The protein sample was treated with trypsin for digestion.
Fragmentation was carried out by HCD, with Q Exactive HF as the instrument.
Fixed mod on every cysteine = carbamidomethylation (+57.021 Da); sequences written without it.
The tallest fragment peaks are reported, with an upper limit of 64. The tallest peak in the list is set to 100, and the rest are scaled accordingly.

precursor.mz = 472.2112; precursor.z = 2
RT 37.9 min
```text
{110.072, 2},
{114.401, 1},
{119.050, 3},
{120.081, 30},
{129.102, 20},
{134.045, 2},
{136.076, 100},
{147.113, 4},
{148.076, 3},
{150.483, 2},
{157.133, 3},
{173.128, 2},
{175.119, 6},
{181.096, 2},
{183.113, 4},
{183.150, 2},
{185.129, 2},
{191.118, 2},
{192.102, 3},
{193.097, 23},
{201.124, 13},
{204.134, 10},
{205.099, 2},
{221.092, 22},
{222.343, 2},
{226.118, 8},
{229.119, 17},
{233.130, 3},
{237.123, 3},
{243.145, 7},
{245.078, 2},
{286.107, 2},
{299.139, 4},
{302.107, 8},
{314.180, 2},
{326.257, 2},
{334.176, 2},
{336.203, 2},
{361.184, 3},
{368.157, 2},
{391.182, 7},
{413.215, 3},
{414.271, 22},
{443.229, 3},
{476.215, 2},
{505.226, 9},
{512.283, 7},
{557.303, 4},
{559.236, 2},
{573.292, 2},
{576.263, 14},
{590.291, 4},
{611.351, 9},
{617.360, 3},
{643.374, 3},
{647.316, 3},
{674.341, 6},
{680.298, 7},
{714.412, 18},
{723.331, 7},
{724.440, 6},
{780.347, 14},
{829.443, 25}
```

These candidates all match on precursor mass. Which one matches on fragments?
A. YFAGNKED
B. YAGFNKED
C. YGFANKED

YGFANKED, labeled C. Tally of matched b and y ions: 4 for A, 4 for B and 8 for C.

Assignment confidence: near certain
Peaks accounted for: 120.081 (immonium F), 134.045 (y1), 136.076 (immonium Y), 193.097 (a2), 205.099 (internal-GF), 221.092 (b2), 243.145 (internal-NK), 245.078 (y2-H2O), 314.180 (internal-ANK), 368.157 (b3), 391.182 (y3), 505.226 (y4), 559.236 (y5-NH3), 576.263 (y5), 723.331 (y6), 780.347 (y7)
Probable co-eluting peptide: IDATQPIGK (2+, m/z 471.77): 147.113 (y1), 204.134 (y2), 229.119 (b2), 414.271 (y4), 643.374 (y6), 714.412 (y7), 829.443 (y8)